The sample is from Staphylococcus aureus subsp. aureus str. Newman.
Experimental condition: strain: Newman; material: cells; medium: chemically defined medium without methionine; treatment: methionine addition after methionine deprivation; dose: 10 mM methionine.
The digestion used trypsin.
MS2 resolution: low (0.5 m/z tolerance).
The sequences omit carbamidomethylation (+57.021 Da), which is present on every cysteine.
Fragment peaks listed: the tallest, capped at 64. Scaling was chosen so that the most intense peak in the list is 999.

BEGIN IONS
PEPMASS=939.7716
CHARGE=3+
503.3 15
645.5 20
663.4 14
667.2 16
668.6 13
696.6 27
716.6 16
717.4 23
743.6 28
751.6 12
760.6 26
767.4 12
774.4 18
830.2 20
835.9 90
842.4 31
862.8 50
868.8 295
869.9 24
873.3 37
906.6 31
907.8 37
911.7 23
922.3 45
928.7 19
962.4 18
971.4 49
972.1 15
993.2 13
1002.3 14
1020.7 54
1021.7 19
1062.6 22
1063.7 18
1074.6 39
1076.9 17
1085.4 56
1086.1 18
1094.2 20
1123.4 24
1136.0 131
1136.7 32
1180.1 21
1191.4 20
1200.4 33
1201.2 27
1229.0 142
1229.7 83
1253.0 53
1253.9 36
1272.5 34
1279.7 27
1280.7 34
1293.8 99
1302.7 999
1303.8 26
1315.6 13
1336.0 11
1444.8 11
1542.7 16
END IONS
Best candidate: TIFGETEVEEYKLTDEDWENIEK (prob. 0.99)
Chemical formula: C125H185N27O47 | Calculated mass: 2816.2916 Da | Explained intensity: 23% | Bond coverage: 8 of 22 | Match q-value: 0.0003 | From protein: Lipoate--protein ligase 1 (SAV1028, A0A0H3JR16) | Residues: 205-227 | Organism: Staphylococcus aureus
Peak identities:
- 696.6: y11^2
- 760.6: y12^2
- 868.8: y21^3
- 906.6: y14^2
- 1020.7: y16^2
- 1062.6: y8
- 1063.7: y8 iso1
- 1136.0: y18^2
- 1229.0: y20^2